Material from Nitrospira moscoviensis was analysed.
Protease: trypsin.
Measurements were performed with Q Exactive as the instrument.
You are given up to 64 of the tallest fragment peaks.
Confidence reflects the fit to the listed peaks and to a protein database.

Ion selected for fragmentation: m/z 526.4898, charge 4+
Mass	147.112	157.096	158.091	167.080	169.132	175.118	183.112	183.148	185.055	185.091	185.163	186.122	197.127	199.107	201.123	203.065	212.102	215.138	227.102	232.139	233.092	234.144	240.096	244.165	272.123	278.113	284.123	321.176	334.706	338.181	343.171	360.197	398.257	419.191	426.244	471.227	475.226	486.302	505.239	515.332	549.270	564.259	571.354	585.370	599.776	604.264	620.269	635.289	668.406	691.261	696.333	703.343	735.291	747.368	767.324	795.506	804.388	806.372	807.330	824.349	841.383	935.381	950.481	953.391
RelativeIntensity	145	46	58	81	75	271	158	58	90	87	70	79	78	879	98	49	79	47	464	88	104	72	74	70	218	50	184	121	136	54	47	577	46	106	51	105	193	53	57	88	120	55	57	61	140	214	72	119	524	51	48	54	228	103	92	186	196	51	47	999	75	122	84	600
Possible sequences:
* DDGKGFDVAAADHGPTPMSSK (0.99)
Modified residues: none | Formula: C88H135N25O33S | Theoretical neutral mass: 2101.9375 Da | Intensity explained: 14% | Protein: Putative Histidine kinase family (NITMOv2_2701, A0A0K2GER9) | Location: 441-461 | Neutral mass: 2101.930 Da | Order not fixed by the main ion series: D1-F6, V8-A9, A11-D12, P15-T16, P17-M18
Assignments: y1 (147.112) | a2 (203.065) | y2 (234.144) | y3 (321.176) | y9^2+ (471.227) | y5 (549.270) | y11^2+ (564.259) | y12^2+ (599.776) | b6 (620.269) | b7 (735.291) | y7 (747.368) | y8 (804.388)